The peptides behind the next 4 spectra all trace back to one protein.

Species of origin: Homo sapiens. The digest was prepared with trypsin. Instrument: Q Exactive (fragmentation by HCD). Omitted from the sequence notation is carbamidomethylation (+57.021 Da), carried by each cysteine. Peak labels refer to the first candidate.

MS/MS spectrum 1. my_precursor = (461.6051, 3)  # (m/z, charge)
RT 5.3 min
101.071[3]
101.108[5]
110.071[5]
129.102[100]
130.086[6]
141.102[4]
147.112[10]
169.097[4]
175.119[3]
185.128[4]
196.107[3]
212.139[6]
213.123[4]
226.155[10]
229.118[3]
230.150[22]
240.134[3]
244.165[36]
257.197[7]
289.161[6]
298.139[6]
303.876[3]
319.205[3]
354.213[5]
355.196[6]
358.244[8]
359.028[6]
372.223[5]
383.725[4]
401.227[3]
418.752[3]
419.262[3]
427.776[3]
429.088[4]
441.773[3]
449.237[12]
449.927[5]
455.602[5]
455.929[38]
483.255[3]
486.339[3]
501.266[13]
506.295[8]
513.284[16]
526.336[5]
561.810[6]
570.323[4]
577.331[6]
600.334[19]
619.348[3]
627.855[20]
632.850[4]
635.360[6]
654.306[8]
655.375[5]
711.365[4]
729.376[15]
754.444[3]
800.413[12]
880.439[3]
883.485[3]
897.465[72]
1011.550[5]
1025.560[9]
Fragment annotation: 147.11 y1, 244.17 y2, 372.22 y3, 501.27 y4, 600.33 y5, 729.38 y6, 800.41 y7, 897.47 y8, 449.24 y8++, 1025.56 y9, 513.28 y9++, 577.33 y10++, 627.86 y11++, 230.15 b2, 358.24 b3, 486.34 b4, 441.77 b8++, 506.30 b9++, 570.32 b10++, 129.10 y1-H2O, 130.09 y1-NH3, 226.16 y2-H2O, 354.21 y3-H2O, 355.20 y3-NH3, 483.26 y4-H2O, 711.37 y6-H2O, 880.44 y8-NH3, 212.14 b2-H2O, 213.12 b2-NH3, 319.21 b6-NH3++, 383.73 b7-NH3++, 561.81 b10-NH3++, 101.11 a1, 455.60 prec-H2O+++, 455.93 prec-NH3+++, 141.10 int(PA-CO), 169.10 int(PA), 229.12 int(EV), 257.20 int(KK), 298.14 int(PAE), 654.31 int(PAEVEQ), 101.07 Q immonium
Best hit: KTKKPAEVEQPK
Posterior probability: 0.99

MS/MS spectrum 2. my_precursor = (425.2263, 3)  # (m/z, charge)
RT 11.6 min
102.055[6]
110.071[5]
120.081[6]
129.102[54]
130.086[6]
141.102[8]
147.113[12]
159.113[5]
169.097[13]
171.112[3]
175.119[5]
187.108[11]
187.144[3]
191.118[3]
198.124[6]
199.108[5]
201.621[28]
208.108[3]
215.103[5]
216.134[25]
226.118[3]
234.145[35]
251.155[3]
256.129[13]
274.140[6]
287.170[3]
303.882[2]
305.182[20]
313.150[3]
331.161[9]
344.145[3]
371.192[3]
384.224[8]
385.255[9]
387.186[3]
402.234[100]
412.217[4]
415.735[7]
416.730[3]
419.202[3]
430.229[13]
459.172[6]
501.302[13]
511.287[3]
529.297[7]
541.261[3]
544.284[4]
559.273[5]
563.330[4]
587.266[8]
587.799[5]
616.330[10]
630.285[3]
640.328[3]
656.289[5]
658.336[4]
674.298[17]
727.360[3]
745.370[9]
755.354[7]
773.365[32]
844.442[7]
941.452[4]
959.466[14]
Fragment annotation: 147.11 y1, 234.15 y2, 305.18 y3, 402.23 y4, 201.62 y4++, 501.30 y5, 251.16 y5++, 616.33 y6, 745.37 y7, 844.44 y8, 959.47 y9, 544.28 y10++, 587.80 y11++, 187.11 b2, 430.23 b4, 529.30 b5, 658.34 b6, 773.37 b7, 387.19 b7++, 129.10 y1-H2O, 130.09 y1-NH3, 216.13 y2-H2O, 287.17 y3-H2O, 384.22 y4-H2O, 727.36 y7-H2O, 941.45 y9-H2O, 169.10 b2-H2O, 412.22 b4-H2O, 511.29 b5-H2O, 640.33 b6-H2O, 755.35 b7-H2O, 159.11 a2, 215.10 int(DV), 256.13 int(PAS), 313.15 int(SKD-H2O), 331.16 int(SKD), 344.15 int(DVE), 459.17 int(DVED), 102.06 E immonium
Best hit: VSKDVEDVPASK
Posterior probability: 0.99

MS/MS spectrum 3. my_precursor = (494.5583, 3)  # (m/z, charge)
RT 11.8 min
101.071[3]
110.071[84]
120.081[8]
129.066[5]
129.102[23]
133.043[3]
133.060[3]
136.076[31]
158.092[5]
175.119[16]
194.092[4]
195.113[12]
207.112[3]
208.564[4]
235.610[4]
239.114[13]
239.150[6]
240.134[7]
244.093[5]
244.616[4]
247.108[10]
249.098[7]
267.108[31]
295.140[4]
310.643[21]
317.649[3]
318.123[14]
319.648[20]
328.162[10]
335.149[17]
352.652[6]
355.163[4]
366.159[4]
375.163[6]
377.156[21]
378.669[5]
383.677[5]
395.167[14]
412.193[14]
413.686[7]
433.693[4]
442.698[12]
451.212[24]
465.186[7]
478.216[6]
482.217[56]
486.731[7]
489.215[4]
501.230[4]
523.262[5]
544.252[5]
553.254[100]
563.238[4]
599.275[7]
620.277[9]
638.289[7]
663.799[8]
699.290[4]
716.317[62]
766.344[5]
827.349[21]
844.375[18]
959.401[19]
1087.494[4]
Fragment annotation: 175.12 y1, 335.15 y2, 482.22 y3, 553.25 y4, 716.32 y5, 844.38 y6, 959.40 y7, 1087.49 y8, 544.25 y8++, 267.11 b2, 395.17 b3, 523.26 b4, 638.29 b5, 319.65 b5++, 766.34 b6, 383.68 b6++, 158.09 y1-NH3, 318.12 y2-NH3, 465.19 y3-NH3, 699.29 y5-NH3, 827.35 y6-NH3, 599.28 y9-H2O++, 663.80 y10-H2O++, 249.10 b2-H2O, 377.16 b3-H2O, 620.28 b5-H2O, 310.64 b5-H2O++, 375.16 b6-NH3++, 239.11 a2, 244.09 int(DQ), 501.23 int(EQKD), 101.07 Q immonium, 110.07 H immonium, 120.08 F immonium, 133.04 C(cam) immonium, 136.08 Y immonium
Best hit: HEQKDQYAFCR
Posterior probability: 0.99

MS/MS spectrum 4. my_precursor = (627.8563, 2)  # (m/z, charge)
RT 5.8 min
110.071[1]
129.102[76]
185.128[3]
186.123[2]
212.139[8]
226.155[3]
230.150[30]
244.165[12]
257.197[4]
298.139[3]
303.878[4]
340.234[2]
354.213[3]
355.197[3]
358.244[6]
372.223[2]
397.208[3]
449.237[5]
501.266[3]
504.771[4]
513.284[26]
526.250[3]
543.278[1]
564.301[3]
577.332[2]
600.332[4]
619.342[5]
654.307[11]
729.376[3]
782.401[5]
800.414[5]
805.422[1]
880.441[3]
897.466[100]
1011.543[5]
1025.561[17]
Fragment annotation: 244.17 y2, 372.22 y3, 501.27 y4, 600.33 y5, 729.38 y6, 800.41 y7, 897.47 y8, 449.24 y8++, 1025.56 y9, 513.28 y9++, 577.33 y10++, 230.15 b2, 358.24 b3, 1011.54 b9, 129.10 y1-H2O, 226.16 y2-H2O, 354.21 y3-H2O, 355.20 y3-NH3, 782.40 y7-H2O, 880.44 y8-NH3, 504.77 y9-NH3++, 212.14 b2-H2O, 340.23 b3-H2O, 619.34 prec-NH3++, 257.20 int(KK), 298.14 int(PAE), 397.21 int(PAEV), 526.25 int(PAEVE), 654.31 int(PAEVEQ)
Best hit: TKKPAEVEQPK
Posterior probability: 0.99

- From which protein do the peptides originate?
  Triadin (TRDN, Q13061).

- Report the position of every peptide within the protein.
  HEQKDQYAFCR (261-271), KTKKPAEVEQPK (382-393), TKKPAEVEQPK (383-393), VSKDVEDVPASK (657-668).

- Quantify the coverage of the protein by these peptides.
  The covered part amounts to 35 of 729 residues (5%).